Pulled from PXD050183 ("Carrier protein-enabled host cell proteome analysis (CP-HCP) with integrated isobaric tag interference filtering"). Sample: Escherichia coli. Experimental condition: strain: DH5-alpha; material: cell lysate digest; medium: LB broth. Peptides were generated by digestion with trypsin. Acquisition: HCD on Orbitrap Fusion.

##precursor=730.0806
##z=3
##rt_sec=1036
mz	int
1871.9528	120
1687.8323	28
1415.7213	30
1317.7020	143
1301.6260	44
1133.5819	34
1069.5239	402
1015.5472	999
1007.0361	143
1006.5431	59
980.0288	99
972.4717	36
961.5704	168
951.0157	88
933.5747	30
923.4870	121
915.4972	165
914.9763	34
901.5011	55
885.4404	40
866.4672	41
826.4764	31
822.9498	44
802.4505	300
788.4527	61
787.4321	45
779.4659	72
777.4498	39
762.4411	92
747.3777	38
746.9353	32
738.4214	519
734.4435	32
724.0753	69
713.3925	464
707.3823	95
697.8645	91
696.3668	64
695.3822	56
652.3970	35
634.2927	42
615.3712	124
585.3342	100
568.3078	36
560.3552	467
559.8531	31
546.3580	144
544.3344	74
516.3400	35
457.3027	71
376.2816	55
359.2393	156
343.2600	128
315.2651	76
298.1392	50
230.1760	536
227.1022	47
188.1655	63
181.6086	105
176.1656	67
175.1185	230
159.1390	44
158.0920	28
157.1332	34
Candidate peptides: {"(+229.16)-LNSAFK(+229.16)PSGDQPEAIR": "99%"}
Calculated mass: 2187.2054 Da
Precursor mass error: +6.7 ppm
Backbone bonds with an ion: 13 of 15
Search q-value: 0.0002
Protein match: UvrABC system protein B (uvrB, P0A8F9)
Protein positions: 7-22
Protein's organism: Escherichia coli
Precursor neutral mass: 2187.220 Da
Residues whose order the peaks leave open: G9-D10, P12-E13
Assignments:
y1: 175.1185
y3: 359.2393
y5: 585.3342
y6: 713.3925
y8: 885.4404
y9: 972.4717
y10: 1069.5239
y12²⁺: 787.4321
y13²⁺: 822.9498
y14²⁺: 866.4672
y15²⁺: 923.4870
b1: 343.2600
b2: 457.3027
b3: 544.3344
b4: 615.3712
b5: 762.4411
b6²⁺: 560.3552
b8²⁺: 652.3970
b10²⁺: 738.4214
b11²⁺: 802.4505
b13²⁺: 915.4972
b14²⁺: 951.0157
y1-NH3: 158.0920
y5-NH3: 568.3078
y6-H2O: 695.3822
y6-NH3: 696.3668
y15-NH3²⁺: 914.9763
a1: 315.2651
a3: 516.3400
a5: 734.4435
p-H2O³⁺: 724.0753
PE internal: 227.1022
PEA internal: 298.1392